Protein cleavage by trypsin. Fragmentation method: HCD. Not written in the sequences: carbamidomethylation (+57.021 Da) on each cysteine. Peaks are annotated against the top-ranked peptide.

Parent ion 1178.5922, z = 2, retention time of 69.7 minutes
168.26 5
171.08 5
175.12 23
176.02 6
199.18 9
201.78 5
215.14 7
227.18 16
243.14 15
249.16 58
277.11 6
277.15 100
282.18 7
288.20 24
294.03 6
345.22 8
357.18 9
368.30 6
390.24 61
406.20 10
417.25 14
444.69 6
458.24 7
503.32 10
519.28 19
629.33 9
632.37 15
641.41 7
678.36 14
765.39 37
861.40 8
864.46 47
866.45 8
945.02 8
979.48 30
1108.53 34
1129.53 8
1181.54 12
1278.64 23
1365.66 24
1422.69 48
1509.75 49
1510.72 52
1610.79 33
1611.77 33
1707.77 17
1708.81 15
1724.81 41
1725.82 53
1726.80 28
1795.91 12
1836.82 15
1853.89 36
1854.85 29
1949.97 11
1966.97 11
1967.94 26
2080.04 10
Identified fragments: 175.12: y1+; 288.20: y2+; 417.25: y3+; 678.36: y5+; 765.39: y6+; 864.46: y7+; 979.48: y8+; 1108.53: y9+; 1278.64: y11+; 1365.66: y12+; 1422.69: y13+; 1509.75: y14+; 1610.79: y15+; 1724.81: y16+; 1966.97: y18+; 2080.04: y19+; 277.15: b2+; 390.24: b3+; 503.32: b4+; 632.37: b5+; 1707.77: y16-NH3+; 1836.82: y17-NH3+; 249.16: a2+; 199.18: internal II-CO; 215.14: internal LE-CO; 227.18: internal II; 243.14: internal LE; 357.18: internal LEN; 1725.82: y16+ isotope
Candidate sequences: {"YIILENTSGSVAEDVSNFEIR": "near certain"}
PTMs: none | Elemental formula: C103H162N26O37 | Theoretical neutral mass: 2355.1594 Da | Precursor mass error: +4.4 ppm | Share of listed intensity explained: 68% | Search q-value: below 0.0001 | Observed mass: 2355.170 Da